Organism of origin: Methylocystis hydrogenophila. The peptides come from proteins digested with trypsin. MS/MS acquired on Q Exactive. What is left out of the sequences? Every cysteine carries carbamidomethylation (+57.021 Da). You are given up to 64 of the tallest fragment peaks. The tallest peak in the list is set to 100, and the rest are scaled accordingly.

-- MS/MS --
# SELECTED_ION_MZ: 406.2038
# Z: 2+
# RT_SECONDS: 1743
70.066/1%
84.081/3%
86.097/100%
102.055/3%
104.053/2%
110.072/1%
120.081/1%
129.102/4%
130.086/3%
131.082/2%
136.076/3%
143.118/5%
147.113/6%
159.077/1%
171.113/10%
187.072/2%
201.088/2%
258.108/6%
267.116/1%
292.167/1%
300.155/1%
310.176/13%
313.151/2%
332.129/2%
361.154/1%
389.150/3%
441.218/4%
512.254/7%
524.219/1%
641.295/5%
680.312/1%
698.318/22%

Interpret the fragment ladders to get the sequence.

The precursor ion (m/z 406.2038, charge 2+) has a neutral mass of 810.393 Da.

y-ion series, C-terminus onward, starting at 19.018 (water plus a proton):
y1 147.113: +128.095 = K
y2 310.176: +163.063 = Y
y3 441.218: +131.042 = M
y4 512.254: +71.036 = A
y5 641.295: +129.041 = E
y6 698.318: +57.023 = G
What is left from the last y ion to MH+: 113.08 = L/I

b ladder as read from the N-terminus, with a proton (1.007) as the base:
b2 171.113: +170.106 = possibly A + V, or G + L/I
b3 300.155: +129.042 = E

The assignment is LGEAMYK, and calculation gives its mass as 810.395 Da. Note that the steps do not separate L from I.

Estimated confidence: 0.99
Peak identities: 147.113: y1+ | 310.176: y2+ | 441.218: y3+ | 512.254: y4+ | 641.295: y5+ | 698.318: y6+ | 171.113: b2+ | 300.155: b3+ | 129.102: y1-H2O+ | 130.086: y1-NH3+ | 292.167: y2-H2O+ | 680.312: y6-H2O+ | 143.118: a2+ | 159.077: internal GE-CO | 187.072: internal GE | 201.088: internal EA | 258.108: internal GEA | 332.129: internal EAM | 389.150: internal GEAM | 84.081: immonium K-NH3 | 86.097: immonium L/I | 102.055: immonium E | 104.053: immonium M | 136.076: immonium Y